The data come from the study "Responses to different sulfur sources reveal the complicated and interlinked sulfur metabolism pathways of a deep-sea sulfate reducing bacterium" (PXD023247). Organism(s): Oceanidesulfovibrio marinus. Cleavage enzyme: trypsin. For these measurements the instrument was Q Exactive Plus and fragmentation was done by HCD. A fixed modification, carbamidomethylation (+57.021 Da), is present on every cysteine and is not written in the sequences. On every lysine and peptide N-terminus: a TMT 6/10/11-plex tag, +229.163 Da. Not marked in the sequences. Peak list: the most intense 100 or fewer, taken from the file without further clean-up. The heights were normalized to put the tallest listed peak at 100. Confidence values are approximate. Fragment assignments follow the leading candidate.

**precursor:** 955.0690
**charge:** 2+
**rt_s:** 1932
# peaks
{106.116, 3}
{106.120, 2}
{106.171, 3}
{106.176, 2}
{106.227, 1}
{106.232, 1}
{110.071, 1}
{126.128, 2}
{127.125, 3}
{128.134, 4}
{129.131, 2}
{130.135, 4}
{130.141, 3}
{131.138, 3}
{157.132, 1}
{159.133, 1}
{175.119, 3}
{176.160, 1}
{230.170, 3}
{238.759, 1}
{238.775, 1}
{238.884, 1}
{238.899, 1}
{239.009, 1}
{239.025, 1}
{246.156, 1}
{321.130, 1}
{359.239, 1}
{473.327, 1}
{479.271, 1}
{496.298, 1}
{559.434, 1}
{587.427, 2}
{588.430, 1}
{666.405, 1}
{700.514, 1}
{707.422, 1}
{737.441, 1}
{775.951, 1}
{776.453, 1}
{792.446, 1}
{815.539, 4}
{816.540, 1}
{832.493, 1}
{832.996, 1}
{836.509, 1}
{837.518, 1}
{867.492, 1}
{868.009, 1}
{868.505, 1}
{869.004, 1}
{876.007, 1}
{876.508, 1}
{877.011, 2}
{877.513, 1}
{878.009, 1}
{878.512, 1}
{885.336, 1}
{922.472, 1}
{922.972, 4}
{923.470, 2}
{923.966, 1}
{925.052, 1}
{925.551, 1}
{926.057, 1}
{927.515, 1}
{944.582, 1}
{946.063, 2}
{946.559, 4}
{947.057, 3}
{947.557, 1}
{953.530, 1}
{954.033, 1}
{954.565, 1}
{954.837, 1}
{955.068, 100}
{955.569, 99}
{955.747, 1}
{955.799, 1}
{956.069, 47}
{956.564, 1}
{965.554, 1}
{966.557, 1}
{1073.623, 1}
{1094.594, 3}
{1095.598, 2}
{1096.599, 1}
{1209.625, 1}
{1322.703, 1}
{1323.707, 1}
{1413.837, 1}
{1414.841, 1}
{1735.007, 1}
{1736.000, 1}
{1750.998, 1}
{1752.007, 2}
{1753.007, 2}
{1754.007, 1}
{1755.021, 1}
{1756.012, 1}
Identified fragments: 175.119 y1, 246.156 y2, 359.239 y3, 496.298 y4, 666.405 y6, 737.441 y7, 836.509 y8, 965.554 y9, 1094.594 y10, 1209.625 y11, 1322.703 y12, 587.427 b1, 700.514 b2, 815.539 b3, 944.582 b4, 1073.623 b5, 1413.837 b9, 707.422 b9^2+, 775.951 b10^2+, 832.493 b11^2+, 1735.007 b12, 868.009 b12^2+, 479.271 y4-NH3, 559.434 a1, 946.063 prec-H2O^2+, 946.559 prec-NH3^2+, 955.068 prec^2+, 110.071 imm(H), 230.170 whole tag, 126.128 tag reporter, 127.125 tag reporter, 128.134 tag reporter, 129.131 tag reporter, 130.135 tag reporter, 130.141 tag reporter, 131.138 tag reporter, 588.430 b1 M+1, 776.453 b10^2+ M+1, 816.540 b3 M+1, 832.996 b11^2+ M+1, 837.518 y8 M+1, 868.505 b12^2+ M+1, 869.004 b12^2+ M+2, 947.057 prec-NH3^2+ M+1, 947.557 prec-NH3^2+ M+2, 955.569 prec^2+ M+1, 956.069 prec^2+ M+2, 956.564 prec^2+ M+3, 966.557 y9 M+1, 1095.598 y10 M+1, 1096.599 y10 M+2, 1323.707 y12 M+1, 1414.841 b9 M+1, 1736.000 b12 M+1
Candidates:
- KLDEEVAGLHLAR, 0.99
Chemical formula: C79[13C]8H147N21[15N]2O24
Monoisotopic mass: 1908.1198 Da
Matched intensity: 86%
Backbone bonds with an ion: 11 of 12
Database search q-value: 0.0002
Precursor neutral mass: 1908.123 Da
Order taken from the database: G8-L9